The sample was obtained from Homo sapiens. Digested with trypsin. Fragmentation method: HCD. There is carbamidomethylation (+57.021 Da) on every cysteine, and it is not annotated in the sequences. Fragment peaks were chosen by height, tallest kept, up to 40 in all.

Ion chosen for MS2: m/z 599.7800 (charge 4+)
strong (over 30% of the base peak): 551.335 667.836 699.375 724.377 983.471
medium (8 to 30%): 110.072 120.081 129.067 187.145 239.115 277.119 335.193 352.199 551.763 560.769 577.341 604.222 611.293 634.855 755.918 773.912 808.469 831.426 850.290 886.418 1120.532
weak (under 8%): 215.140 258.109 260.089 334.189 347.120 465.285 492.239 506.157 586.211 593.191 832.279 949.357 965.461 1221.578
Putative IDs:
- GAESSGDMDVLLTHPSFTSESTK, 99%
Monoisotopic mass: 2395.0849 Da; Mass error: +2.5 ppm; Share of listed intensity explained: 76%; Bond coverage: 12 of 22; Protein match: DNA polymerase beta (POLB, P06746); Protein positions: 184-206; Precursor neutral mass: 2395.091 Da; Residues the ladder does not order: G1-A2, S4-D7, S16-E20, S21-K23
Identified fragments: 110.072: immonium H | 120.081: immonium F | 129.067: b2 | 187.145: int. LT-CO | 215.140: int. LT | 239.115: int. TH | 258.109: b3 | 260.089: int. SGD | 334.189: int. LTH-H2O | 335.193: y3 | 347.120: int. SSGD | 352.199: int. LTH | 465.285: int. LLTH | 492.239: y9++ | 551.763: y10-H2O++ | 560.769: y10++ | 586.211: b7-H2O | 604.222: b7 | 611.293: y11++ | 667.836: y12++ | 724.377: y13++ | 773.912: y14++ | 831.426: y15++ | 832.279: b9-H2O | 850.290: b9 | 886.418: y8 | 949.357: b10 | 965.461: y9-H2O | 983.471: y9 | 1120.532: y10 | 1221.578: y11